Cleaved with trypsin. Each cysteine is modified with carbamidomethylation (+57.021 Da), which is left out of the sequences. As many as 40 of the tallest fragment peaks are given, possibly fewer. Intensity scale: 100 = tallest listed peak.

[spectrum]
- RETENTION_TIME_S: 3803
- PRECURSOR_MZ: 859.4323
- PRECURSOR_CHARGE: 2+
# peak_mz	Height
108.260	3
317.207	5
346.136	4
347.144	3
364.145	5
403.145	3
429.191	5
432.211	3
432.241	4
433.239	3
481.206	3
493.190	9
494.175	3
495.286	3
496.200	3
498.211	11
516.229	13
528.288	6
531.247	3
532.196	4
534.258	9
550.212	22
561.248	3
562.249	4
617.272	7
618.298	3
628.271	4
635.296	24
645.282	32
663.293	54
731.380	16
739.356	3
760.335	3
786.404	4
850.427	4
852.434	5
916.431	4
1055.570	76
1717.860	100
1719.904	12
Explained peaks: b3-H2O at 346.136, b3 at 364.145, int. SEEG at 403.145, int. EEGL at 429.191, y4 at 432.241, b4 at 493.190, int. PVGAGL at 495.286, y11(2+) at 528.288, b5-H2O at 532.196, b5 at 550.212, a6 at 635.296, b6-H2O at 645.282, b6 at 663.293, y7 at 731.380, b7 at 760.335, precursor-H2O(2+) at 850.427, b9 at 916.431, y11 at 1055.570, precursor at 1717.860
Best candidate: FSEEGLPVGAGLEDLGK
Probability correct: 90%
Formula: C76H120N18O27
Calculated monoisotopic mass: 1716.8570 Da
Precursor mass error: -4.1 ppm
Explained intensity: 78%
Order taken from the database: F1-E3, V8-G9, G11-E13, D14-K17